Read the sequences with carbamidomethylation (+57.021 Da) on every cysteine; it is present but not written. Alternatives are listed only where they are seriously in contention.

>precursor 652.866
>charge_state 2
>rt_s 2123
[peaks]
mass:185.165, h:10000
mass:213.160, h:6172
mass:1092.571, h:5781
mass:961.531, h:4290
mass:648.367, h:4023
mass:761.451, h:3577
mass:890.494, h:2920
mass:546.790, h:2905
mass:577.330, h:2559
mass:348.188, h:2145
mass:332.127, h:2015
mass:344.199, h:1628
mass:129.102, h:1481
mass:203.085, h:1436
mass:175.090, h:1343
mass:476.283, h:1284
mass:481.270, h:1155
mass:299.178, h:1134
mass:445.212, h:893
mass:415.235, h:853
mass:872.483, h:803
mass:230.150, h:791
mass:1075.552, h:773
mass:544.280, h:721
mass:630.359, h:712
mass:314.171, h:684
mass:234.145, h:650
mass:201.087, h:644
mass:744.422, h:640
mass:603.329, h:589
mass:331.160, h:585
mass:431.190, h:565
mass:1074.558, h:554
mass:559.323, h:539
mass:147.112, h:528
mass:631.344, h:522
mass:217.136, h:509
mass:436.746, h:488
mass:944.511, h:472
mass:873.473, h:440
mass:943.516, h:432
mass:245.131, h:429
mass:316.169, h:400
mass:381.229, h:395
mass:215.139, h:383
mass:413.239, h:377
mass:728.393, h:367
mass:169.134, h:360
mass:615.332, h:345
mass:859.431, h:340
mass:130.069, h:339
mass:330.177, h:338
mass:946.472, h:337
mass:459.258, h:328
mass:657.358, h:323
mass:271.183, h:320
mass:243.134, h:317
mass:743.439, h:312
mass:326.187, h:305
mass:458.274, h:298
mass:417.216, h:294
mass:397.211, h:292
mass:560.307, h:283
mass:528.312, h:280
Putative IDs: {"VIMAELATKNSK": "99%"}
Mods: none | Intensity explained: 93% | Bond coverage: 11 of 11 | Species: Homo sapiens
Peak annotations:
129.102	y1-H2O
147.112	y1
175.090	internal MA-CO
185.165	a2
201.087	internal AE
203.085	internal MA
213.160	b2
215.139	internal EL-CO
217.136	internal IM-CO
230.150	internal TK
234.145	y2
243.134	internal EL
245.131	internal IM
314.171	internal AEL
316.169	internal IMA
326.187	b3-H2O
330.177	y3-H2O
331.160	y3-NH3
332.127	internal MAE
344.199	b3
348.188	y3
381.229	y7++
415.235	b4
436.746	y8-H2O++
445.212	internal IMAE
458.274	y4-H2O
459.258	y4-NH3
476.283	y4
481.270	y9++
544.280	b5
546.790	y10++
559.323	y5-H2O
560.307	y5-NH3
577.330	y5
603.329	y11++
630.359	y6-H2O
631.344	y6-NH3
648.367	y6
657.358	b6
743.439	y7-H2O
744.422	y7-NH3
761.451	y7
872.483	y8-H2O
873.473	y8-NH3
890.494	y8
943.516	y9-H2O
944.511	y9-NH3
961.531	y9
1074.558	y10-H2O
1075.552	y10-NH3
1092.571	y10

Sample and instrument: The sample was obtained from Homo sapiens. Protease: trypsin. The experiment used HCD for fragmentation.